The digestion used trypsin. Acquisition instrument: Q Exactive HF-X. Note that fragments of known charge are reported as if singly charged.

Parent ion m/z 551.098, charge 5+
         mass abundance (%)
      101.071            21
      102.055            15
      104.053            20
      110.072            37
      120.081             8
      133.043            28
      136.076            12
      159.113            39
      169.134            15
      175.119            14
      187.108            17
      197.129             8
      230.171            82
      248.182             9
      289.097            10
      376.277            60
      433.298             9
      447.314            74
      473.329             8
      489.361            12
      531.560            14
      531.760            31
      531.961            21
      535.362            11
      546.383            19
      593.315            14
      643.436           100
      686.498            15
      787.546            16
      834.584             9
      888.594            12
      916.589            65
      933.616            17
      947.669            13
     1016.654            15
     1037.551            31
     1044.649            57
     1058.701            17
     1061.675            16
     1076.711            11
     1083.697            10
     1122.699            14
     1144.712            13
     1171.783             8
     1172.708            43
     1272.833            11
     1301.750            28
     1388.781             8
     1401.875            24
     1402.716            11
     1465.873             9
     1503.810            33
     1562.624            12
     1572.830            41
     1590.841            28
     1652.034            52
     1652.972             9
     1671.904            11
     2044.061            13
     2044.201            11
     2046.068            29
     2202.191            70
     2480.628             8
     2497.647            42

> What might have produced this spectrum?
[+229.1629]-VK[+229.1629]TEQQESDSVQC[+57.0215]MPVAK[+229.1629] (99%)

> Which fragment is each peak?
643.436 y4, 230.171 tag ion, 447.314 y2, 916.589 b4, 376.277 y1, 1044.649 b5, 1172.708 b6, 1572.830 b10-H2O, 159.113 SV-CO internal, 1503.810 b9, 1301.750 b7, 1590.841 b10, 133.043 Imm-C(cam), 101.071 Imm-Q, 104.053 Imm-M, 546.383 y3, 187.108 SV internal, 787.546 b3, 1016.654 a5, 169.134 PV-CO internal, 102.055 Imm-E, 686.498 b2, 1144.712 a6, 888.594 a4, 1671.904 b11-H2O, 289.097 QC[+57.0215] internal, 197.129 PV internal, 1388.781 b8

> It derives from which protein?
Nucleus accumbens-associated protein 1 (NACC1, Q96RE7), residues 166 to 183.